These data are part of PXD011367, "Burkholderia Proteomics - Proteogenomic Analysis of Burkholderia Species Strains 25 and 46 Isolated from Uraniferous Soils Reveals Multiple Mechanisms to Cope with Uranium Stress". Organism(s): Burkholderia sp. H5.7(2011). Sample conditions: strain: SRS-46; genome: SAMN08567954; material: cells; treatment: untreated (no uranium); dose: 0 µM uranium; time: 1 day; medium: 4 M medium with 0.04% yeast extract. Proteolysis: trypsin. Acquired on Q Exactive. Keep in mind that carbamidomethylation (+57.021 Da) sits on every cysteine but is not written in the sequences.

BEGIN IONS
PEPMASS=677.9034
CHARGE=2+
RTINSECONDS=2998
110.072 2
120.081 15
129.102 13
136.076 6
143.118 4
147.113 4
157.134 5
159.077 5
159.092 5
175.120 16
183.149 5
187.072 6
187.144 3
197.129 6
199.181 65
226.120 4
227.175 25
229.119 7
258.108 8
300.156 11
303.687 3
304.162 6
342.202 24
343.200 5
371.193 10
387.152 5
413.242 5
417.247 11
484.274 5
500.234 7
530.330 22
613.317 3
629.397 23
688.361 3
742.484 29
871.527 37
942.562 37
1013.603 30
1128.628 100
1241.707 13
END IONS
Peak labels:
ion	m/z
y_1 +R	175.120
y_2 +E	304.162
y_3 +L	417.247
y_4 +L	530.330
y_5 +V	629.397
y_6 +L	742.484
y_7 +E	871.527
y_8 +A	942.562
y_9 +A	1013.603
y_10 +D	1128.628
y_11 +L	1241.707
b_2 +IL	227.175
b_3 +D	342.202
b_4 +A	413.242
b_5 +A	484.274
b_6 +E	613.317
a_2	199.181
internal DA-CO	159.077
internal DA	187.072
internal LD	229.119
internal DAA	258.108
internal LDA	300.156
internal LDAA	371.193
internal DAAE	387.152
Hits: {"ILDAAELVLLER": "99%"}
Elemental formula: C61H107N15O19; Theoretical neutral mass: 1353.7868 Da; Precursor error: +4.0 ppm; Share of listed intensity explained: 85%; Bond coverage: 11 of 11; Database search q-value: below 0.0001; Observed mass: 1353.792 Da